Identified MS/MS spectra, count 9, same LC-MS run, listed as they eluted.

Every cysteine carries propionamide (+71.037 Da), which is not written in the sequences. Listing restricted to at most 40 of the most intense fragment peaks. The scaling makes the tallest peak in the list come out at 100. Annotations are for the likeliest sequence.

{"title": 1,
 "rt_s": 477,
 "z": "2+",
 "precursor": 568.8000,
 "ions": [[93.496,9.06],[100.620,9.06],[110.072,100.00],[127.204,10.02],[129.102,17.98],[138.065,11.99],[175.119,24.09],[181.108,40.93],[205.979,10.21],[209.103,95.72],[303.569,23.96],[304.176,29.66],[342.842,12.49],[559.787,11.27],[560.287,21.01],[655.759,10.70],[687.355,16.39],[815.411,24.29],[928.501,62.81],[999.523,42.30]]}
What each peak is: Imm-H = 110.072; b2 = 209.103; y7 = 928.501; y8 = 999.523; a2 = 181.108; b3-H2O = 304.176; y6 = 815.411; y1 = 175.119; precursor-NH3++ = 560.287; y5 = 687.355; precursor-H2O++ = 559.787
Ranked matches: {"HALQQQQQR": "confident, 99%"}
Precursor neutral mass: 1135.585 Da

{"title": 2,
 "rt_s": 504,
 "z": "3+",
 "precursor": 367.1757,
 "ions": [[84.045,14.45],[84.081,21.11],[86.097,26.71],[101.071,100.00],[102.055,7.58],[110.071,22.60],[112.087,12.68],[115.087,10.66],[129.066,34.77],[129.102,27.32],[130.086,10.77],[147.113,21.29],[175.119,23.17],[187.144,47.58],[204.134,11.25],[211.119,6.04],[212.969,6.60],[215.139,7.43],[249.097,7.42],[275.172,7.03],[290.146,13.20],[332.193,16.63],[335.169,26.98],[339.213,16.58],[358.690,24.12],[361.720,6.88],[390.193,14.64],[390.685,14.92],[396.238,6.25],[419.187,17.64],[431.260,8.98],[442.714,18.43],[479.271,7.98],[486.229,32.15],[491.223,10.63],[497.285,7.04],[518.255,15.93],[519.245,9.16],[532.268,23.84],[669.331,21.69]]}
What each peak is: a2 = 101.071; b2 = 129.066; y8++ = 486.229; y5++ = 335.169; Imm-L/I = 86.097; y4 = 532.268; y1 = 175.119; Imm-H = 110.071; y5 = 669.331; y7++ = 442.714; y3 = 419.187; y6-NH3++ = 390.685; y6-H2O++ = 390.193; Imm-E-H2O = 84.045; y2 = 290.146; Imm-R-NH3 = 112.087; Imm-E = 102.055
Ranked matches: {"GASSQHLEDR": "confident, 99%"}
Precursor neutral mass: 1098.505 Da
Probable second peptide in the scan: ARPATATVGQK [z=3] - y1 = 147.113; y2 = 275.172; y3 = 332.193; b4 = 396.238; y4 = 431.260; b5 = 497.285

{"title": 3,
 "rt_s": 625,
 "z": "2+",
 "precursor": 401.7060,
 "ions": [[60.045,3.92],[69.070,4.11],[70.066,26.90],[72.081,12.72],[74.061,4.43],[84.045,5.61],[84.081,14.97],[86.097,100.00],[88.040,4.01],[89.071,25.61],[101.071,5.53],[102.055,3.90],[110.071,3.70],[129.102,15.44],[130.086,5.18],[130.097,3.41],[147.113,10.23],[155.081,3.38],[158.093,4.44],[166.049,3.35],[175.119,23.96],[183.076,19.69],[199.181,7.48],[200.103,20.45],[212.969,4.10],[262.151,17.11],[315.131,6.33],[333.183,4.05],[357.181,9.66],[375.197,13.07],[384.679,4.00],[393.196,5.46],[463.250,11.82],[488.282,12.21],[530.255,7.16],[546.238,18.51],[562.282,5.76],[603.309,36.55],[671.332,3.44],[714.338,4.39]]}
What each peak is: Imm-L/I = 86.097; y5 = 603.309; y1 = 175.119; b2 = 200.103; b2-NH3 = 183.076; y3 = 375.197; y4 = 488.282; b3 = 315.131; Imm-E-H2O = 84.045; Imm-Q = 101.071; precursor-NH3++ = 393.196; y1-NH3 = 158.093; y6-NH3 = 714.338; Imm-D = 88.040; Imm-E = 102.055
Ranked matches: {"AQDIAER": "confident, 98%"}
Precursor neutral mass: 801.397 Da

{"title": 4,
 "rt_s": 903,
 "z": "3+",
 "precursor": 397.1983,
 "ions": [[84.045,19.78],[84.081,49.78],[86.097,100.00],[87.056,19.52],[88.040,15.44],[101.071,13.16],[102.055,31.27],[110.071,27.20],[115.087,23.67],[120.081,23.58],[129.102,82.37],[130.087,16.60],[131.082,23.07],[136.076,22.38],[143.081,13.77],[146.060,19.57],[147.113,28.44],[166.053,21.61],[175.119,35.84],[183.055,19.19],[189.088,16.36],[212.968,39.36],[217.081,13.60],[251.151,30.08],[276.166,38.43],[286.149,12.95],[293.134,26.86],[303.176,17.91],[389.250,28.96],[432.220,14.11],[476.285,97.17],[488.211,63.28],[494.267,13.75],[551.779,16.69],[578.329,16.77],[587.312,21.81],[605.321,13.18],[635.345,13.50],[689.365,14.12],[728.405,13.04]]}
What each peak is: Imm-L/I = 86.097; y4 = 476.285; b4 = 488.211; y2 = 276.166; y1 = 175.119; Imm-E = 102.055; y3 = 389.250; b5++ = 293.134; y5-H2O = 587.312; Imm-E-H2O = 84.045; y9++ = 551.779; internal ES-CO = 189.088; Imm-D = 88.040; y8++ = 494.267; internal ES = 217.081; y5 = 605.321; internal RE = 286.149
Ranked matches: {"SDREPESLTR": "confident, 99%"}
Precursor neutral mass: 1188.573 Da

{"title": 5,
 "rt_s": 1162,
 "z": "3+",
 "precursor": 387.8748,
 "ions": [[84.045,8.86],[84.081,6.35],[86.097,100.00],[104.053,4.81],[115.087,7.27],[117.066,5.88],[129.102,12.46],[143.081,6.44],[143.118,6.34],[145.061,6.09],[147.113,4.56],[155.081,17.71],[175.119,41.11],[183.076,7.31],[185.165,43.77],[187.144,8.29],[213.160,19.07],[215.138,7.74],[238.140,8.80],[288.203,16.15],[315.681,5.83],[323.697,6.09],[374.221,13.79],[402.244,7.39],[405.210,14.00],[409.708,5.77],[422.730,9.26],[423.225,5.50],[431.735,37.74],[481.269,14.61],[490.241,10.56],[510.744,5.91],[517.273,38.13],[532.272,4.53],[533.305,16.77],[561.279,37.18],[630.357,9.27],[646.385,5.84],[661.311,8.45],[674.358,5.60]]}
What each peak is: Imm-L/I = 86.097; y1 = 175.119; y7++ = 431.735; y4 = 533.305; y8++ = 481.269; y3 = 405.210; y6++ = 374.221; y7-H2O++ = 422.730; Imm-E-H2O = 84.045; internal TL-CO = 187.144; internal TL = 215.138; b2-H2O = 183.076; Imm-K-NH3 = 84.081; y5++ = 323.697; y5 = 646.385; y7-NH3++ = 423.225
Ranked matches: {"EAVDTLKTER": "confident, 99%"}
Precursor neutral mass: 1160.603 Da

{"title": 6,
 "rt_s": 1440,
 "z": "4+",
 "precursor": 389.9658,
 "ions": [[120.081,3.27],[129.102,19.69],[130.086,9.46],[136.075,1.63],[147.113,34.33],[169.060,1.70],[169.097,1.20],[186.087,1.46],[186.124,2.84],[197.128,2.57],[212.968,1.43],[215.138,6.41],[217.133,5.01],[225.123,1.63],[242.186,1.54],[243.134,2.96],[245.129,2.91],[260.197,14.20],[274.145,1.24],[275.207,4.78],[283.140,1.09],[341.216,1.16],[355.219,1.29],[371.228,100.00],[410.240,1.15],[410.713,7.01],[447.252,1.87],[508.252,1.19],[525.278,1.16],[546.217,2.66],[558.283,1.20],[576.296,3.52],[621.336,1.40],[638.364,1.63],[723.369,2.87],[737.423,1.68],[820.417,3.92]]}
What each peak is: y1 = 147.113; y1-H2O = 129.102; y1-NH3 = 130.086; y7++ = 410.713; y2 = 275.207; y7 = 820.417; y5 = 576.296; Imm-F = 120.081; y6 = 723.369; internal PFEGD = 546.217; y4 = 447.252; b7 = 737.423; b6 = 638.364; b2 = 242.186; b6-NH3 = 621.336; y7+++ = 274.145; y5-H2O = 558.283; internal GPQ = 283.140
Ranked matches: {"LKGPQNVPFEGDKK": "confident, 99%"}
Precursor neutral mass: 1555.834 Da

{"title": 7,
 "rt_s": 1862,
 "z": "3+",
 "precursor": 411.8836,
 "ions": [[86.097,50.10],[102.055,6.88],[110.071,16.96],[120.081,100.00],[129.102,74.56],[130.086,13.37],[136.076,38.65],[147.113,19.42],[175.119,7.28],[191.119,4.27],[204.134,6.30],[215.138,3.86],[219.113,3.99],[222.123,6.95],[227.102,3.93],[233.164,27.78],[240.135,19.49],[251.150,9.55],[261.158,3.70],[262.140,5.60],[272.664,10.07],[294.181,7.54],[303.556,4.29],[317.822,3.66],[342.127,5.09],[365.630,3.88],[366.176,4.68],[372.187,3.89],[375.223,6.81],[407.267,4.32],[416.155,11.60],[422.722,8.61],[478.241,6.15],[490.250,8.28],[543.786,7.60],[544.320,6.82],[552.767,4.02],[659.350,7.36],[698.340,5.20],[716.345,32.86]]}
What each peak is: Imm-F = 120.081; y1-H2O = 129.102; Imm-L/I = 86.097; y6 = 716.345; a2 = 233.164; y1 = 147.113; y1-NH3 = 130.086; y7++ = 422.722; y4 = 490.250; y9++ = 543.786; Imm-E = 102.055; y3 = 375.223; b8-NH3++ = 478.241; y2 = 262.140; y6-H2O = 698.340; internal PED = 342.127; internal PE = 227.102; b3-H2O = 372.187; b2 = 261.158
Ranked matches: {"FIEKPEDLDK": "confident, 99%"}
Precursor neutral mass: 1232.629 Da

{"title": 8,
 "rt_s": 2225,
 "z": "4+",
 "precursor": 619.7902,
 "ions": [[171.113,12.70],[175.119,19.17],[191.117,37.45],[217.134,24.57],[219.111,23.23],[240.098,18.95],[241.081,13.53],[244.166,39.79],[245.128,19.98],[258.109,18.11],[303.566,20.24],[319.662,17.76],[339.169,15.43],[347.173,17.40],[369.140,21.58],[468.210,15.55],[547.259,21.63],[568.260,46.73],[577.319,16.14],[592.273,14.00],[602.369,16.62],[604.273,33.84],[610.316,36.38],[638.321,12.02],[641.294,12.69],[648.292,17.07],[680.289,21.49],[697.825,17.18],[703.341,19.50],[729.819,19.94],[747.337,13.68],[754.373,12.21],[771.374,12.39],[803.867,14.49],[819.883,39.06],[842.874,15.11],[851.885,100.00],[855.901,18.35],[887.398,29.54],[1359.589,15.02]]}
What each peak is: y14++ = 851.885; y14+++ = 568.260; y14-CH4SO++ = 819.883; a2 = 191.117; b5 = 604.273; y15++ = 887.398; internal PF-CO = 217.134; b2 = 219.111; y11++ = 680.289; internal PF = 245.128; y12++ = 729.819; b6 = 703.341; internal QE-H2O = 240.098; internal QE = 258.109; y5++ = 319.662; b3 = 347.173; y12-CH4SO++ = 697.825; y11-CH4SO++ = 648.292; y14-H2O++ = 842.874; y11 = 1359.589; internal VA = 171.113; y5 = 638.321
Ranked matches: {"FAQEQVAPFVSKM(+15.99)DEDSKM(+15.99)EK": "probable, 90%"}
Precursor neutral mass: 2475.132 Da

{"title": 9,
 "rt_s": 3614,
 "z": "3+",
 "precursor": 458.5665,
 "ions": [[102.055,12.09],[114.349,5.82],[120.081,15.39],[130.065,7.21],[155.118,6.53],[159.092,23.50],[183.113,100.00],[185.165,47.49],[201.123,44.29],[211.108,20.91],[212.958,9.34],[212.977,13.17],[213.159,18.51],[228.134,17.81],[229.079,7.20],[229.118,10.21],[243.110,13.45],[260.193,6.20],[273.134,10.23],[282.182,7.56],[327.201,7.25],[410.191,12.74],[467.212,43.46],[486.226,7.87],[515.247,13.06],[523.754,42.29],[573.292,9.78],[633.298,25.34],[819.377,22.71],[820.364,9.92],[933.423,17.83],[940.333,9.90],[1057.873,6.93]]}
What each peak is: internal VL-CO = 185.165; a2 = 201.123; y7++ = 467.212; y8++ = 523.754; y5 = 633.298; Imm-W = 159.092; y6 = 819.377; b2-H2O = 211.108; internal VL = 213.159; y7 = 933.423; internal LN = 228.134; Imm-F = 120.081; y2 = 243.110; y8-NH3++ = 515.247; y6++ = 410.191; a1 = 102.055; b2 = 229.118; y9++ = 573.292; y4 = 486.226; internal VLN = 327.201
Ranked matches: {"EVVLNWFKDHS": "confident, 99%"}
Precursor neutral mass: 1372.678 Da

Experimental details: The analysed material came from Bos taurus. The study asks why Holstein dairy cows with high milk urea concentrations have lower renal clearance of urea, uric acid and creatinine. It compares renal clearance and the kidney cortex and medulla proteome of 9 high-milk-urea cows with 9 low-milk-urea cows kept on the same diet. Recorded for this sample: strain: German Holstein; material: kidney cortex and medulla; medium: total mixed ration, 15% crude protein. Proteolysis was carried out with trypsin. For these measurements the instrument was Q Exactive HF.